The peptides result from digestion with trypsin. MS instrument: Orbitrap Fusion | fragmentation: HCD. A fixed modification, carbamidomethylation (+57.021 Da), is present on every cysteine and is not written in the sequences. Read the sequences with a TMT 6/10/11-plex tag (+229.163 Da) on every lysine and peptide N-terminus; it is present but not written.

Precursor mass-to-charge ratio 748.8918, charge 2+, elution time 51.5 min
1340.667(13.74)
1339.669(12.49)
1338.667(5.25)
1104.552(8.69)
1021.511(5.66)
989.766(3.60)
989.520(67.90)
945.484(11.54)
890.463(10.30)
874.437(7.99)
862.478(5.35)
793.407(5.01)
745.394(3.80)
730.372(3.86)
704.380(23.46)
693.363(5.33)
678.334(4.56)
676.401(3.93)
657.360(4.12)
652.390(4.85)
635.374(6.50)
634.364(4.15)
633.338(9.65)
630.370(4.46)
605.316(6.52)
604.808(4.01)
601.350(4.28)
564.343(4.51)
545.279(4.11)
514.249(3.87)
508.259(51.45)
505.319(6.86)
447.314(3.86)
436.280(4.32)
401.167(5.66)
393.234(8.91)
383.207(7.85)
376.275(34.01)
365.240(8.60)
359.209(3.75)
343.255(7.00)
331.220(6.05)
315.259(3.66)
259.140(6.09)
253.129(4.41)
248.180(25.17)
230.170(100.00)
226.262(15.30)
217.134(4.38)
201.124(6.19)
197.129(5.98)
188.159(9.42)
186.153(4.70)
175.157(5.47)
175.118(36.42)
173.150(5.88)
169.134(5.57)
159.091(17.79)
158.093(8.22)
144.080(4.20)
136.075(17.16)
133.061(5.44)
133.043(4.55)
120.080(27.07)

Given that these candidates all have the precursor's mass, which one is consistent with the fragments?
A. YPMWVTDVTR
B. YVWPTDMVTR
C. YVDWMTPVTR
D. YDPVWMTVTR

D fits best. Number of matched b and y ions: 3 for A, 3 for B, 6 for C and 10 for D.

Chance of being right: 99%
Ions assigned: 175.118 -> y1 | 793.407 -> y6 | 989.520 -> y8 | 1104.552 -> y9 | 393.234 -> b1 | 508.259 -> b2 | 605.316 -> b3 | 704.380 -> b4 | 890.463 -> b5 | 1021.511 -> b6 | 158.093 -> y1-NH3 | 259.140 -> y2-NH3 | 365.240 -> a1 | 383.207 -> internal PVW | 514.249 -> internal PVWM | 136.075 -> Imm-Y | 159.091 -> Imm-W | 230.170 -> tag ion